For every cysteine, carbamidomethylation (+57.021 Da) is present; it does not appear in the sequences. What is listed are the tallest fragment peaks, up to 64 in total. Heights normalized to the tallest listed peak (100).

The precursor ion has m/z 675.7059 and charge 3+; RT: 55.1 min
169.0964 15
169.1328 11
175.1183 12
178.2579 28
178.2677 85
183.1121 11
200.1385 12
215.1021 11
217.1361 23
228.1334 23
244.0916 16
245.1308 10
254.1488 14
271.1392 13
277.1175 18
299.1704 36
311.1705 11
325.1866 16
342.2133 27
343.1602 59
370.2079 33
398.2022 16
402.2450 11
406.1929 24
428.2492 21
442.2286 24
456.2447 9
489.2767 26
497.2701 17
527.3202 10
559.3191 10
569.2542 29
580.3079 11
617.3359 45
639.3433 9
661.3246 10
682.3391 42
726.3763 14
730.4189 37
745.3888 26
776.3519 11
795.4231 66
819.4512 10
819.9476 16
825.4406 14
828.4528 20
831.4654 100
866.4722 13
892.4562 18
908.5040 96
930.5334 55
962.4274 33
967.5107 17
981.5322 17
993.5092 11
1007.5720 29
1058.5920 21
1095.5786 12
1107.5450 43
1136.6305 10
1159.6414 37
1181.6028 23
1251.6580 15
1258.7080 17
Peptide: AGVAAPATQVTQVTLQSVQR
Probability: 99%
Mods: none
Formula: C86H149N27O29
Theoretical neutral mass: 2024.1015 Da
Mass error: -2.8 ppm
Share of listed intensity explained: 41%
Bonds covered: 14 of 19
Residues the ladder does not order: A1-V3, P6-T8, V18-Q19
Annotation: 175.12 = y1 | 200.14 = a3 | 228.13 = b3 | 299.17 = b4 | 311.17 = AAPA internal | 342.21 = a5 | 370.21 = b5 | 398.20 = PATQ internal | 402.25 = y3 | 428.25 = VTQV internal | 489.28 = y4 | 497.27 = PATQV internal | 617.34 = y5 | 639.34 = b8 | 730.42 = y6 | 819.45 = y15-H2O²⁺ | 819.95 = y15-NH3²⁺ | 828.45 = y15²⁺ | 831.47 = y7 | 866.47 = b10 | 930.53 = y8 | 967.51 = b11 | 1058.59 = y9 | 1095.58 = b12 | 1159.64 = y10 | 1258.71 = y11
Another precursor seems to contribute: VDQVIILYSGDK [z=2] - 215.10 = b2 | 343.16 = b3 | 406.19 = y4 | 442.23 = b4 | 569.25 = y5 | 682.34 = y6 | 795.42 = y7 | 908.50 = y8 | 1007.57 = y9

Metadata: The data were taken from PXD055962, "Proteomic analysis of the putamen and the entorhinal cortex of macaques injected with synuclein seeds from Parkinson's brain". Enzyme used for proteolysis: trypsin. Acquisition: HCD on Orbitrap Fusion Lumos.